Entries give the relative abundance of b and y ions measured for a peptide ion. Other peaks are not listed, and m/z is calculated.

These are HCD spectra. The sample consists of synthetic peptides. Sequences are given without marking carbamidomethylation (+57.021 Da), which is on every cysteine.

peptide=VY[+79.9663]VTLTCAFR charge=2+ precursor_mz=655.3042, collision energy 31
m/z 175.119 I 9 [y1]
m/z 322.187 I 3 [y2]
m/z 343.105 I 100 [b2]
m/z 393.224 I 5 [y3]
m/z 442.174 I 27 [b3]
m/z 543.221 I 15 [b4]
m/z 553.255 I 16 [y4]
m/z 654.303 I 50 [y5]
m/z 656.305 I 3 [b5]
m/z 767.387 I 34 [y6]
m/z 868.435 I 80 [y7]
m/z 967.503 I 80 [y8]
m/z 1210.533 I 21 [y9]

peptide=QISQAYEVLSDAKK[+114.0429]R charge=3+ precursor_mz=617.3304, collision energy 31
m/z 175.119 I 11 [y1]
m/z 242.150 I 12 [b2]
m/z 308.698 I 7 [y4^2]
m/z 329.182 I 7 [b3]
m/z 366.212 I 5 [y5^2]
m/z 409.728 I 15 [y6^2]
m/z 466.270 I 23 [y7^2]
m/z 515.804 I 26 [y8^2]
m/z 528.278 I 2 [b5]
m/z 545.352 I 7 [y3]
m/z 580.325 I 31 [y9^2]
m/z 616.389 I 23 [y4]
m/z 661.857 I 65 [y10^2]
m/z 697.375 I 92 [y11^2]
m/z 731.416 I 25 [y5]
m/z 761.405 I 16 [y12^2]
m/z 804.921 I 100 [y13^2]
m/z 818.448 I 84 [y6]
m/z 820.384 I 4 [b7]
m/z 861.463 I 7 [y14^2]
m/z 919.452 I 2 [b8]
m/z 931.532 I 51 [y7]
m/z 1030.600 I 20 [y8]
m/z 1159.643 I 14 [y9]
m/z 1322.706 I 7 [y10]
m/z 1393.743 I 4 [y11]

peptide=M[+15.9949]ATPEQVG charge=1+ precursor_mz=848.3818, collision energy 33
m/z 175.108 I 4 [y2]
m/z 219.080 I 92 [b2]
m/z 303.166 I 31 [y3]
m/z 320.127 I 47 [b3]
m/z 529.262 I 100 [y5]
m/z 546.223 I 8 [b5]
m/z 630.309 I 10 [y6]
m/z 674.281 I 8 [b6]
m/z 773.350 I 8 [b7]

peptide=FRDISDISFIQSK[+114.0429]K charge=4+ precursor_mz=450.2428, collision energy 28
m/z 147.113 I 7 [y1]
m/z 210.106 I 2 [b3^2]
m/z 266.648 I 2 [b4^2]
m/z 302.674 I 2 [y4^2]
m/z 304.177 I 2 [b2]
m/z 310.164 I 5 [b5^2]
m/z 317.847 I 2 [y7^3]
m/z 359.216 I 14 [y5^2]
m/z 367.677 I 7 [b6^2]
m/z 389.251 I 5 [y2]
m/z 419.204 I 13 [b3]
m/z 432.751 I 10 [y6^2]
m/z 467.735 I 4 [b8^2]
m/z 476.283 I 41 [y3]
m/z 532.288 I 17 [b4]
m/z 532.809 I 2 [y8^2]
m/z 590.322 I 2 [y9^2]
m/z 604.341 I 41 [y4]
m/z 619.320 I 15 [b5]
m/z 717.425 I 34 [y5]
m/z 734.347 I 100 [b6]
m/z 847.431 I 8 [b7]
m/z 864.494 I 5 [y6]
m/z 934.463 I 4 [b8]
m/z 951.526 I 8 [y7]
m/z 1081.531 I 2 [b9]